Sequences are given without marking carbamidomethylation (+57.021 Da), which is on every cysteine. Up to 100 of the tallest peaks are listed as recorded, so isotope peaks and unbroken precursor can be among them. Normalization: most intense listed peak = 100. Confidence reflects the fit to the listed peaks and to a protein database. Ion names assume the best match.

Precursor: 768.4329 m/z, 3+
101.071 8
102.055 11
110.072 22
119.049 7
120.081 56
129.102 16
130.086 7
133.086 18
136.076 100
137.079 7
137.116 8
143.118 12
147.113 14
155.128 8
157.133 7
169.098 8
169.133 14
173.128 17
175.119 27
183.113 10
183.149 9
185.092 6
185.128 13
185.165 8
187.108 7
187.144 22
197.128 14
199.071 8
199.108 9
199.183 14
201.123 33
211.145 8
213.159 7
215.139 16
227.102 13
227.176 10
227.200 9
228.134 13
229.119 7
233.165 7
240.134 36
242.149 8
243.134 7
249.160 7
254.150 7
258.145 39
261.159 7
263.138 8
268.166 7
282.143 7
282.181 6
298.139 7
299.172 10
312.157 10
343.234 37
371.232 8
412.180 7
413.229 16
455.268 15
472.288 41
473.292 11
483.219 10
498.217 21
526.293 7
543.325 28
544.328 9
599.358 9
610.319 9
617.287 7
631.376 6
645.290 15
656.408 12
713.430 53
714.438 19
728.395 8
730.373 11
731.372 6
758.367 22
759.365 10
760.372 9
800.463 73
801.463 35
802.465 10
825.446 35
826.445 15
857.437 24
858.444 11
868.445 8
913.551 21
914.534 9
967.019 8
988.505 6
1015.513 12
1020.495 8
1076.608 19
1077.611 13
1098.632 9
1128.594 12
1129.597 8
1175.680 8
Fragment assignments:
y1 +R	175.119
y4 +PSI	472.288
y5 +A	543.325
y6 +L	656.408
y7 +G	713.430
y8 +S	800.463
y9 +L	913.551
y10 +Y	1076.608
y11 +V	1175.680
y18^2+	967.019
b2 +IS	201.123
b3 +G	258.145
b4 +L	371.232
b9	868.445
b10 +F	1015.513
b11 +I	1128.594
y4-NH3^2+	228.134
b2-H2O	183.113
b3-H2O	240.134
a2	173.128
a4	343.234
internal-LA-CO	157.133
internal-AP	169.098
internal-LP-CO	183.149
internal-PS	185.092
internal-LA	185.128
internal-IV-CO	185.165
internal-LP	211.145
internal-IV	213.159
internal-FI-CO	233.165
internal-GLA	242.149
internal-FI	261.159
internal-VY	263.138
internal-GLP	268.166
internal-PPS	282.143
internal-LAP	282.181
internal-PPSTD	498.217
internal-PPSTDF	645.290
immonium F	120.081
immonium Y	136.076
immonium Y iso1	137.079
y4 iso1	473.292
y5 iso1	544.328
y7 iso1	714.438
y8 iso1	801.463
y8 iso2	802.465
y10 iso1	1077.611
b11 iso1	1129.597
ID: ISGLPPSTDFIVYLSGLAPSIR, 99%
Monoisotopic mass: 2302.2573 Da | Explained intensity: 61% | Cleavages seen: 14 of 21 | Protein match: Tenascin (TNC, P24821) | Protein positions: 1495-1516 | Neutral mass: 2302.277 Da | Order not fixed by the main ion series: I1-S2, P5-D9, P19-I21

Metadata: The sample comes from Homo sapiens. Conditions of this sample: material: breast tumour tissue (FFPE) spiked with super-SILAC mix. Tandem mass spectra were obtained by HCD.